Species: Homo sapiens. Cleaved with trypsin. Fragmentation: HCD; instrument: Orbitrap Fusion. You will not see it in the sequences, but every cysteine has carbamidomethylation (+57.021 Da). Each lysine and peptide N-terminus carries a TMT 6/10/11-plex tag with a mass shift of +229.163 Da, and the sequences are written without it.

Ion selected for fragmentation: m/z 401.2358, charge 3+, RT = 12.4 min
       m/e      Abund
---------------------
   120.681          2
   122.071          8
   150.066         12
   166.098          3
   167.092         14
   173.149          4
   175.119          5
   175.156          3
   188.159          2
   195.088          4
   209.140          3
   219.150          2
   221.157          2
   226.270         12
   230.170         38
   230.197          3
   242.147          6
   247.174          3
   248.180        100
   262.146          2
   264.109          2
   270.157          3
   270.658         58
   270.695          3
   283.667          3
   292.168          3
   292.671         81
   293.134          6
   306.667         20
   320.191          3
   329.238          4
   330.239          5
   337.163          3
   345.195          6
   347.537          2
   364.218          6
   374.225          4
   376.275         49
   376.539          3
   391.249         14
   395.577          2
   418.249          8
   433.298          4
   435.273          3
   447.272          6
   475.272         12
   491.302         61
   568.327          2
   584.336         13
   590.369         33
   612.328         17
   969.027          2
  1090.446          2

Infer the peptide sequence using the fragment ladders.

The precursor ion at m/z 401.2358 carries charge 3+, so its neutral mass is 1200.686 Da.

y-ion series, C-terminus onward, starting at 19.018 (water plus a proton):
y1 376.275: +357.257 = K(+229.16)
y2 491.302: +115.027 = D
y3 590.369: +99.067 = V
Last y ion to MH+: 611.32 = residues left unassigned

The b series is read from the N-terminus and starts from a proton (1.007):
b2 418.249: +417.242 = possibly G + M, or S + T, after taking off the terminal +229.16 (order not shown)
b3 475.272: +57.023 = G
b4 612.328: +137.056 = H
Gap between the last b ion and the whole peptide (MH+, less water): 571.35 = residues left unassigned

Together the steps give {417.242}GHVDK, with each open stretch written as its mass.

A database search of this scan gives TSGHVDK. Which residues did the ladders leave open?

417.242 Da is [TMT6plex]-TS, whose residues add up to 417.243.
The whole peptide comes to 1200.687 Da, against 1200.686 measured.

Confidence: 0.98
Fragment assignments: 230.170: cleaved tag; 306.667: b(4)++; 364.218: y(4)++; 376.275: y(1); 418.249: b(2); 447.272: a(3); 475.272: b(3); 491.302: y(2); 584.336: a(4); 590.369: y(3); 612.328: b(4)